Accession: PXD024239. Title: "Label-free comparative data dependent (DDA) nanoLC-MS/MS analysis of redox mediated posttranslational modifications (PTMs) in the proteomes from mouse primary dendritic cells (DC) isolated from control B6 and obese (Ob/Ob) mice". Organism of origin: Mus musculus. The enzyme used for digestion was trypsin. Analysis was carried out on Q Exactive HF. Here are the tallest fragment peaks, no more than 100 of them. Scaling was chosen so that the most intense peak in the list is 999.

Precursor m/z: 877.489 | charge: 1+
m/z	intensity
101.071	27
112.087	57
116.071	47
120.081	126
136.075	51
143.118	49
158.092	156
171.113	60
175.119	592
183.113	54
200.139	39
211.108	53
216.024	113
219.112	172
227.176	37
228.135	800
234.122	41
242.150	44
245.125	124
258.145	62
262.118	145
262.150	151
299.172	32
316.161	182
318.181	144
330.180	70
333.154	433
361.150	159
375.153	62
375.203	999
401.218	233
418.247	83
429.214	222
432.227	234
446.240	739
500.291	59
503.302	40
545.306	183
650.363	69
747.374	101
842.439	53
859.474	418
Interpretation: LNFAVASR - 0.99
Chemical formula: C39H64N12O11; Theoretical neutral mass: 876.4818 Da; Bond coverage: 6 of 7; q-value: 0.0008; From protein: Protein disulfide-isomerase A3 (Pdia3, P27773); Location: 297-304; Neutral mass: 876.482 Da; Order not shown by the fragments: L1-N2
Assigned peaks:
- y1 +R, 175.119
- y2 +S, 262.150
- y6, 650.363
- b2 +LN, 228.135
- b3 +F, 375.203
- b4 +A, 446.240
- b5 +V, 545.306
- y7-NH3, 747.374
- b4-NH3, 429.214
- a2, 200.139
- a4, 418.247
- parent-H2O, 859.474
- int AV-CO, 143.118
- int AV, 171.113
- int FA, 219.112
- int NF-CO, 234.122
- int AVA, 242.150
- int VAS, 258.145
- int NF, 262.118
- int FAV, 318.181
- int NFA, 333.154
- int NFAV, 432.227
- Imm-R-NH3, 112.087
- Imm-F, 120.081